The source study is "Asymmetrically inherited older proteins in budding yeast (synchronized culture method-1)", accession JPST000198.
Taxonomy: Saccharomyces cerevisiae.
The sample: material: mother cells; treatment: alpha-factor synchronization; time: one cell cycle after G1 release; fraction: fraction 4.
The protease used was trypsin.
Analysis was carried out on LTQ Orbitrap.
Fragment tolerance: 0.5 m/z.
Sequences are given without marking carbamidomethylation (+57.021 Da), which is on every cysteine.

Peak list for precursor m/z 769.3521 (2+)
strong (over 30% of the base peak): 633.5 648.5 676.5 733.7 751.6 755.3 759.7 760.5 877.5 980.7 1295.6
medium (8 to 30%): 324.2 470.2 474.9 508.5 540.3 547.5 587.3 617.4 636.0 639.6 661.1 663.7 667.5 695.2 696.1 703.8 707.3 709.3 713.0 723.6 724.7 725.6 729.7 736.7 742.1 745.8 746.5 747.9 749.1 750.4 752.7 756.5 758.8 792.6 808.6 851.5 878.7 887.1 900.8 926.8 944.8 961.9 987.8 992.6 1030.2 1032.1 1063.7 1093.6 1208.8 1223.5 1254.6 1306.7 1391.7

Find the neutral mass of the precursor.
1536.690 Da, the result of (m/z minus 1.00728) times 2.

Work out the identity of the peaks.
y3 +WHK (470.2), y4 +Y (633.5), y5 +L (746.5), y6 +M (877.5), y7 +D (992.6), y8 +T (1093.6), y8^2+ (547.5), y9 +D (1208.8), y10 +S (1295.6), y10^2+ (648.5), y11^2+ +E (713.0), b10 (1254.6), b11 +H (1391.7), p-H2O^2+ (760.5), y6 13C (878.7)

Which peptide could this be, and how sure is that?
1. LESDTDMLYWHK - 0.99

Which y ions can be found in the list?
y3, y4, y5, y6, y7, y8, y9, y10 and y11.